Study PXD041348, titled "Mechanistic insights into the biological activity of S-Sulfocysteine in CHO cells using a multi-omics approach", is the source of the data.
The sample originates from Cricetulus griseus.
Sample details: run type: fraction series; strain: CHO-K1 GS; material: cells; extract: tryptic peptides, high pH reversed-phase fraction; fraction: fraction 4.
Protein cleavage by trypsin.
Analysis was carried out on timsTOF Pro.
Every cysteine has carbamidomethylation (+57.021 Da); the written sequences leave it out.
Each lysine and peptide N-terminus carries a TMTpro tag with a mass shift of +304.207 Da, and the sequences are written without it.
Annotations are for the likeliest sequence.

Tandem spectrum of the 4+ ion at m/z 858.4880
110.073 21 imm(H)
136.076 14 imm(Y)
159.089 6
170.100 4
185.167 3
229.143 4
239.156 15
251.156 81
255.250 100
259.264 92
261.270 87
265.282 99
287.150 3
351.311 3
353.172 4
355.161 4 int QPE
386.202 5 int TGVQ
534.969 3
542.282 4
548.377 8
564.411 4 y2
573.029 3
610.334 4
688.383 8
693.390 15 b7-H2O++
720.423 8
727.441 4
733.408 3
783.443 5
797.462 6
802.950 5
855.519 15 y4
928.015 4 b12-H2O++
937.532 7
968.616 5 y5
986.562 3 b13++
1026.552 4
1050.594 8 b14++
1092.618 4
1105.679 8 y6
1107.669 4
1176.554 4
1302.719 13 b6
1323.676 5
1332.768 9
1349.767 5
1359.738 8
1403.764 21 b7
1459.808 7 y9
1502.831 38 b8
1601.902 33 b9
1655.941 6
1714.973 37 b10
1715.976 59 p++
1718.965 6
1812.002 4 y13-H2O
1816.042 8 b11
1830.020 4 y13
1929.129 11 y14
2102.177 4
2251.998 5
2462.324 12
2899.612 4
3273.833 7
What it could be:
* DKDSFTTVVITGVQPEHIQYLK [0.99]
PTMs: only the fixed ones
Cleavages seen: 12 of 21
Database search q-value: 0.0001
Order not shown by the fragments: D1-T6, G12-V13, P15-E16, Q19-Y20, L21-K22